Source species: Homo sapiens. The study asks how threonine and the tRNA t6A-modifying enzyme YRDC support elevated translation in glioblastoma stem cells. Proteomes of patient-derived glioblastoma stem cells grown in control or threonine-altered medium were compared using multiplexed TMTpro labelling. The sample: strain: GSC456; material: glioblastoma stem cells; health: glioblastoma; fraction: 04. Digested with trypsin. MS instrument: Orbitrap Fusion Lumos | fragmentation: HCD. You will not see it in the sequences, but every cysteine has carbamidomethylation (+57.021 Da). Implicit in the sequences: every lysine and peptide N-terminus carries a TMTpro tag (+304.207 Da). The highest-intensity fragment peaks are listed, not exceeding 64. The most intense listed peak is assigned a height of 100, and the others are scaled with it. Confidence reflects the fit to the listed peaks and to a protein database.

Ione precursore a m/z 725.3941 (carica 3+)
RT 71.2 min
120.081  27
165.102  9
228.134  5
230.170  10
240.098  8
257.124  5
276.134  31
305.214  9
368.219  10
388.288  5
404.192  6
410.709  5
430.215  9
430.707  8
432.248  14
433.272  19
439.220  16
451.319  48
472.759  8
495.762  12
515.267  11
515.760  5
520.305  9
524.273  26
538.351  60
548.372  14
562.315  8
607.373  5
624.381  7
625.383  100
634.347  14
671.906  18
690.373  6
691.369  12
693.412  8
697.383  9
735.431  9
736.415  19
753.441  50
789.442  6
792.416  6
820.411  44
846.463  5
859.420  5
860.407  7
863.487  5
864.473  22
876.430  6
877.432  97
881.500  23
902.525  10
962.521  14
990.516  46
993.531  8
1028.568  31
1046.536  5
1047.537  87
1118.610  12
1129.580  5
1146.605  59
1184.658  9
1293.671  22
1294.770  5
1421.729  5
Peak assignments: 451.319 is y1+ | 538.351 is y2+ | 625.383 is y3+ | 753.441 is y4+ | 881.500 is y5+ | 1028.568 is y6+ | 1184.658 is y8+ | 433.272 is b1+ | 520.305 is b2+ | 634.347 is b3+ | 691.369 is b4+ | 820.411 is b5+ | 877.432 is b6+ | 990.516 is b7+ | 1047.537 is b8+ | 1146.605 is b9+ | 1293.671 is b10+ | 1421.729 is b11+ | 607.373 is y3-H2O+ | 735.431 is y4-H2O+ | 736.415 is y4-NH3+ | 368.219 is y4-H2O++ | 863.487 is y5-H2O+ | 864.473 is y5-NH3+ | 432.248 is y5-H2O++ | 859.420 is b6-H2O+ | 860.407 is b6-NH3+ | 1129.580 is b9-NH3+ | 792.416 is a5+ | 962.521 is a7+ | 1118.610 is a9+ | 228.134 is internal GIG | 257.124 is internal QQ | 276.134 is internal FQ | 404.192 is internal FQQ | 120.081 is immonium F | 305.214 is cleaved tag
Call: QSNGEGIGVFQQSSK
Confidence in the match: high
Modified residues: only the fixed ones | Chemical formula: C81[13C]14H154N22[15N]4O31 | Theoretical neutral mass: 2173.1624 Da | Error: -0.9 ppm | Explained intensity: 79% | Cleavages seen: 14 of 14 | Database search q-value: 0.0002 | Source protein: Solute carrier family 15 member 4 (SLC15A4, Q8N697) | Observed mass: 2173.160 Da | Stretches of unproven order: none